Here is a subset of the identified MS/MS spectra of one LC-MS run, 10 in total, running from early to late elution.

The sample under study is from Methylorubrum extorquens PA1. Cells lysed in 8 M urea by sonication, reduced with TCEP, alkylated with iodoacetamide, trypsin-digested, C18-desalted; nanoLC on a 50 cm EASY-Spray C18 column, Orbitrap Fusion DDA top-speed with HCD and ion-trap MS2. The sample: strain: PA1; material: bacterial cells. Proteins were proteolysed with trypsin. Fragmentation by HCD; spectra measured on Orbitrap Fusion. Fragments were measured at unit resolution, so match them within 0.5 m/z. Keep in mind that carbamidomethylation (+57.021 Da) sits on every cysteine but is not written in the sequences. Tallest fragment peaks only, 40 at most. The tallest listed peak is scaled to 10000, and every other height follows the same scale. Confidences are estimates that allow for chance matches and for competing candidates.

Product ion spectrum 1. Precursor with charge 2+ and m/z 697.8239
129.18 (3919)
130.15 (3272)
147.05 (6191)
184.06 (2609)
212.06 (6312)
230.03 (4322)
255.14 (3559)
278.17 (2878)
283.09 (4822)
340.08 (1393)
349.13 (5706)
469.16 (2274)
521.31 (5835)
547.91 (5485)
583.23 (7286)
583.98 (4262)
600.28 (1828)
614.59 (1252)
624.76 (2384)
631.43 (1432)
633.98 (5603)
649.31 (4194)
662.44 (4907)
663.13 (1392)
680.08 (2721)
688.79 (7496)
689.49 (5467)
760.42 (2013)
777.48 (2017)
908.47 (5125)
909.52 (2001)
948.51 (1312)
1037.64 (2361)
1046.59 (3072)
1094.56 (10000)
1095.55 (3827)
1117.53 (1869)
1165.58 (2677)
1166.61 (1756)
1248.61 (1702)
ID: AGTAGEMQKGDAMK 99%
Backbone bonds with an ion: 12 of 13
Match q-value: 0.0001
Protein: Lipoprotein (KEC54_19145, A0AAX3WDE1)
Order taken from the database: G10-D11
Fragment assignments: 129.18 (b2); 147.05 (y1); 212.06 (b3-H2O); 230.03 (b3); 278.17 (y2); 283.09 (b4-H2O); 340.08 (b5-H2O); 349.13 (y3); 469.16 (b6-H2O); 521.31 (y5); 547.91 (y10 2+); 583.23 (y11 2+); 600.28 (b7-H2O); 624.76 (b13 2+ or y12-H2O 2+); 631.43 (y6-H2O); 633.98 (y12 2+); 649.31 (y6); 662.44 (y13 2+); 688.79 (precursor-H2O 2+); 760.42 (y7-NH3); 777.48 (y7); 908.47 (y8); 909.52 (y8 isotope); 1037.64 (y9); 1046.59 (b11); 1094.56 (y10); 1095.55 (y10 isotope); 1117.53 (b12); 1165.58 (y11); 1166.61 (y11 isotope); 1248.61 (b13)

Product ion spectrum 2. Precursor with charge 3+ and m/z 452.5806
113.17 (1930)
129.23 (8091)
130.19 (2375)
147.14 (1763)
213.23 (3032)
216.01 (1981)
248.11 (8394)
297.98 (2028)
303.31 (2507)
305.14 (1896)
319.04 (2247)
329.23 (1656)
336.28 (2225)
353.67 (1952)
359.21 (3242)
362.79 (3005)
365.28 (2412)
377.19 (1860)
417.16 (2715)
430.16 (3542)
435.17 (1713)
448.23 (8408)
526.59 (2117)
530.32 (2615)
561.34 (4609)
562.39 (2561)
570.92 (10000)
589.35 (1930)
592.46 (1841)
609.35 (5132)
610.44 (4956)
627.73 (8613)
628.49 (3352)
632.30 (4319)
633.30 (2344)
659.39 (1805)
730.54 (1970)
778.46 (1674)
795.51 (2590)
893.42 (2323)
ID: TNARPSPALAETK 99%
Backbone bonds with an ion: 9 of 12
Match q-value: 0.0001
Protein: 8-amino-7-oxononanoate synthase (rkpG, A0A1S1P5A9)
Order taken from the database: A3-S6
Fragment assignments: 129.23 (y1-H2O); 147.14 (y1); 216.01 (b2); 248.11 (y2); 305.14 (b6-H2O 2+); 353.67 (b7-H2O 2+); 362.79 (b7 2+); 365.28 (y7 2+); 377.19 (y3); 448.23 (y4); 561.34 (y5); 570.92 (y11 2+); 627.73 (y12 2+); 632.30 (y6); 633.30 (y6 isotope); 795.51 (b8)

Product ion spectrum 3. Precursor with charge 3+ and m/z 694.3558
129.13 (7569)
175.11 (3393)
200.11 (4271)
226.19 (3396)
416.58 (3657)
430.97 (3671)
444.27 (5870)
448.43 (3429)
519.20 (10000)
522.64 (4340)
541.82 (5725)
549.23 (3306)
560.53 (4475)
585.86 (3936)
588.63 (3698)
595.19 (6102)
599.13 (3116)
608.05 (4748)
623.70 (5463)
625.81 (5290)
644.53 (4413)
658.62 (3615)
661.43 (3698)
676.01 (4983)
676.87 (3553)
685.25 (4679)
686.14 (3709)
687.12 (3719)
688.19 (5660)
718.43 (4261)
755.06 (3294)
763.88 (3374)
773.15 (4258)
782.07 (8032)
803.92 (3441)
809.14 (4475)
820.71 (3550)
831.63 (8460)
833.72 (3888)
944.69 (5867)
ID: RHPQPPFTTSTLQQEASR 90%
Backbone bonds with an ion: 6 of 17
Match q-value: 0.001
Protein: DNA topoisomerase 1 (topA, A0AAX3WAC4)
Order taken from the database: R1-Q4, T8-T11, Q13-S17
Fragment assignments: 129.13 (a1); 175.11 (y1); 430.97 (b7 2+); 519.20 (b4); 625.81 (b11 2+); 685.25 (y12 2+); 718.43 (y6); 782.07 (y14 2+); 831.63 (y7)

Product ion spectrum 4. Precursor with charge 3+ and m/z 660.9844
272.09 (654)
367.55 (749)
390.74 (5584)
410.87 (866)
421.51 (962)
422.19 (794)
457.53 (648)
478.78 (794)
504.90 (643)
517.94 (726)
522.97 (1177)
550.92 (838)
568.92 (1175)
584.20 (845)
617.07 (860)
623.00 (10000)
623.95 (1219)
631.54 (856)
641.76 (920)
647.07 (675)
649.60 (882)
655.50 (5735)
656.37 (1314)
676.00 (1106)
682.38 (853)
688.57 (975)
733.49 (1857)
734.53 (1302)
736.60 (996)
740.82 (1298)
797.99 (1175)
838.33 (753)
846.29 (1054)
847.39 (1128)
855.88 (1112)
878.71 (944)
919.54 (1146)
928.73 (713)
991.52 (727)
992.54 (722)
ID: DRDDEQTILDRNTYAR 99%
Backbone bonds with an ion: 8 of 15
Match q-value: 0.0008
Protein: DNA-directed RNA polymerase subunit beta (rpoB, A9W8N8)
Order taken from the database: Q6-I8, L9-D10, R11-N12, T13-R16
Fragment assignments: 272.09 (b2); 390.74 (y6 2+); 504.90 (y8 2+); 623.00 (y15 3+); 676.00 (y11 2+); 736.60 (b12 2+); 740.82 (y12 2+); 797.99 (y13 2+); 855.88 (y14 2+); 991.52 (y8-NH3)

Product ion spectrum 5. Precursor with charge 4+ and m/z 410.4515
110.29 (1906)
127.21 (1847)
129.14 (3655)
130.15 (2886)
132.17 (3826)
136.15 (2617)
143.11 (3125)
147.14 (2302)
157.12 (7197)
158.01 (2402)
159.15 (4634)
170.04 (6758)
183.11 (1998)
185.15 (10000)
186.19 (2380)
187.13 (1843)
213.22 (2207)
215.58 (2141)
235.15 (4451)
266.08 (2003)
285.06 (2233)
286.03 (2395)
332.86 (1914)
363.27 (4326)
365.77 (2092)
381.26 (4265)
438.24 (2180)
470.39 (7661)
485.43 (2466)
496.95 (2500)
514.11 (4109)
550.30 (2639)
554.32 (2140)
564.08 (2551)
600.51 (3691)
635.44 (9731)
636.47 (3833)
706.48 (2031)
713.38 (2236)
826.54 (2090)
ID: IVWDVGHQCYPHK 99%
Backbone bonds with an ion: 4 of 12
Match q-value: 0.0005
Protein: 1-deoxy-D-xylulose-5-phosphate synthase (dxs, A0A2N9ATQ0)
Order taken from the database: I1-V2, W3-G6, H7-Y10, P11-H12
Fragment assignments: 110.29 (imm. H); 129.14 (y1-H2O); 136.15 (imm. Y); 147.14 (y1); 159.15 (imm. W); 185.15 (a2); 213.22 (b2); 363.27 (y3-H2O); 381.26 (y3); 485.43 (y7 2+); 514.11 (y8 2+ or b4)

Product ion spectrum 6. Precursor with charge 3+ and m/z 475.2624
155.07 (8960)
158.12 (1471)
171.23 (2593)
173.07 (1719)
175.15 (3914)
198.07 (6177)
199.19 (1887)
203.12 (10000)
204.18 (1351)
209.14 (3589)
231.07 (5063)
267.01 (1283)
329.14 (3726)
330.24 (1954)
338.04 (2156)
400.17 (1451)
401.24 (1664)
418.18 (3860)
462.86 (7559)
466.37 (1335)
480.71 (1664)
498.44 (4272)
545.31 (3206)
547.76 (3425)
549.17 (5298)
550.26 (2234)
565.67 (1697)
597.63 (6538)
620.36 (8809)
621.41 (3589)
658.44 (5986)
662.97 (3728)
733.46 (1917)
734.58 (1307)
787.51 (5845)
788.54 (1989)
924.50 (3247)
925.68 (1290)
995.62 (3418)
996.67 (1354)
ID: VMVVAHELGLAER 99%
Backbone bonds with an ion: 9 of 12
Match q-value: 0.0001
Protein: Putative glutathione S-transferase (TK0001_2255, A0A2N9ANB3)
Order taken from the database: G9-E12
Fragment assignments: 158.12 (y1-NH3); 175.15 (y1); 203.12 (a2); 231.07 (b2); 401.24 (a4); 462.86 (y8 2+); 498.44 (y9 2+); 545.31 (y5); 547.76 (y10 2+); 597.63 (y11 2+); 658.44 (y6); 662.97 (y12 2+); 787.51 (y7); 788.54 (y7 isotope); 924.50 (y8); 925.68 (y8 isotope); 995.62 (y9); 996.67 (y9 isotope)

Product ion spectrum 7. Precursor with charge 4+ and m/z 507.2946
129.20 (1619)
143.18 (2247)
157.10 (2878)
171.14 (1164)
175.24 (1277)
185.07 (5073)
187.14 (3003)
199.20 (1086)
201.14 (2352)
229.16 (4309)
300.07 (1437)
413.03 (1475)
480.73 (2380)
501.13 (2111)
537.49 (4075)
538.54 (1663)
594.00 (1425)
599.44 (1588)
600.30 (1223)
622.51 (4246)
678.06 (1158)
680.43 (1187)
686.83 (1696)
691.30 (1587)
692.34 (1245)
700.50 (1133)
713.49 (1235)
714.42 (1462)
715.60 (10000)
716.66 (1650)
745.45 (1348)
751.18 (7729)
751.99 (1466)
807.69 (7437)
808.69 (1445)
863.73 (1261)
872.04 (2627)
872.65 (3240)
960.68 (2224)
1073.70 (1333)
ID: IAVELAGEGLISKEEAIKR 99%
Backbone bonds with an ion: 12 of 18
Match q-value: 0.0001
Order taken from the database: I1-A2, S12-K13, E14-K18
Fragment assignments: 157.10 (a2 or y1-H2O); 175.24 (y1); 185.07 (b2); 413.03 (b4); 480.73 (y8 2+); 501.13 (y14 3+); 537.49 (y9 2+); 594.00 (y10 2+); 622.51 (y11 2+); 678.06 (y12-H2O 2+); 686.83 (y12 2+); 715.60 (y13 2+); 745.45 (y6); 751.18 (y14 2+); 807.69 (y15 2+); 872.04 (y16 2+); 960.68 (y8); 1073.70 (y9)

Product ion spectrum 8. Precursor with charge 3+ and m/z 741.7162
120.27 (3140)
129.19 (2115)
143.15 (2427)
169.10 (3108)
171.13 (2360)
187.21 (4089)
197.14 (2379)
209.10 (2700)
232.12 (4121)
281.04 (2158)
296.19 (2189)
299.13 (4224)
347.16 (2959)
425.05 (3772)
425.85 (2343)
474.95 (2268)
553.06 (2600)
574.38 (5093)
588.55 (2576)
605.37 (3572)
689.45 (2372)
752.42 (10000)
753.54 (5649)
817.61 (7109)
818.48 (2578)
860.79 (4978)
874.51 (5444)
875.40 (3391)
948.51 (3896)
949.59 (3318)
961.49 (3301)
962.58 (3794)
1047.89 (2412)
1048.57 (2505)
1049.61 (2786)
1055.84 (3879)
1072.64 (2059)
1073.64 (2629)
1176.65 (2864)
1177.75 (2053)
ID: HAPWLFPVVGASSGGSVQVDGR 99%
Backbone bonds with an ion: 13 of 21
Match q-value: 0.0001
Order taken from the database: H1-A2, P3-L5, P7-V8, G15-V17, Q18-V19, G21-R22
Fragment assignments: 120.27 (imm. F); 209.10 (b2); 232.12 (y2); 347.16 (y3); 474.95 (b8 2+); 553.06 (b10 2+); 574.38 (y5); 588.55 (b11 2+); 605.37 (b5); 752.42 (b6); 753.54 (b6 isotope); 817.61 (y8); 818.48 (y8 isotope); 874.51 (y9); 875.40 (y9 isotope); 948.51 (b8); 961.49 (y10); 1048.57 (y11); 1176.65 (y13); 1177.75 (y13 isotope)

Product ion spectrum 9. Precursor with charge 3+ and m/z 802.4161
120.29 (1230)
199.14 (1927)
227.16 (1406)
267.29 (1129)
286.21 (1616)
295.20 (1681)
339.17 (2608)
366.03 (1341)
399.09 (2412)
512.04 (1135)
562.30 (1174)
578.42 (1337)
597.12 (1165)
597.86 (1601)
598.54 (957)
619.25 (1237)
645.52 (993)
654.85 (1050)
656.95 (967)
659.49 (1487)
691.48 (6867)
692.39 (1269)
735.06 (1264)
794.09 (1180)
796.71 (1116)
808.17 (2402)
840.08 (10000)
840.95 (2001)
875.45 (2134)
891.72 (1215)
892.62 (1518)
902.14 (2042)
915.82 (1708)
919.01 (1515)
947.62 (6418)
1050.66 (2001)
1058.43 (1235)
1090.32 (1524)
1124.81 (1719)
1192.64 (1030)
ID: ILDGIGSAPLSPPHPDFIQAM(ox)GR 90%
Backbone bonds with an ion: 9 of 22
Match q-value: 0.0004
Protein: Methenyltetrahydromethanopterin cyclohydrolase (mch, A0A1P8QVI0)
Order taken from the database: D3-I5, P9-L10, S11-H14, P15-F17, Q19-R23
Fragment assignments: 120.29 (imm. F); 199.14 (a2); 227.16 (b2); 578.42 (y5); 691.48 (y6); 692.39 (y6 isotope); 735.06 (y13 2+); 796.71 (precursor-H2O 3+); 840.08 (y15 2+); 875.45 (y16 2+); 919.01 (y17 2+); 947.62 (y18 2+); 1050.66 (y9); 1090.32 (y21 2+)

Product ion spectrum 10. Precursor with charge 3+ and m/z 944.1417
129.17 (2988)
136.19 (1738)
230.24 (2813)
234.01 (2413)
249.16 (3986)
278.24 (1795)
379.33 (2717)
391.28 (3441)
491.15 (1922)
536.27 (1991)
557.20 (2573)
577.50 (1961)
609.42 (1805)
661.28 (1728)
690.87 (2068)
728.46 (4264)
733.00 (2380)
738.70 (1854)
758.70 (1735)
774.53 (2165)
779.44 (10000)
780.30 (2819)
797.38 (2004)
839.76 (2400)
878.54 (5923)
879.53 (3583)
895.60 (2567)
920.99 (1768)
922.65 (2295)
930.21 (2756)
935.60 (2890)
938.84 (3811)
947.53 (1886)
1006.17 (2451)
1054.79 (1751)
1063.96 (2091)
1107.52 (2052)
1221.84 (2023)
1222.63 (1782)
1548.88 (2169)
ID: LYNFAMSLTKNPSAADDLVQDTFLR 90%
Backbone bonds with an ion: 9 of 24
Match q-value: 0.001
Order taken from the database: L1-N3, F4-A5, M6-T9, K10-N11, S13-A15, D16-L18, Q20-D21, T22-R25
Fragment assignments: 136.19 (imm. Y); 249.16 (a2); 391.28 (b3); 536.27 (y4); 609.42 (b5); 690.87 (b12 2+); 774.53 (y14 2+); 779.44 (y6); 780.30 (y6 isotope); 878.54 (y7); 879.53 (y7 isotope); 895.60 (y16 2+); 922.65 (b8-H2O); 1221.84 (y10)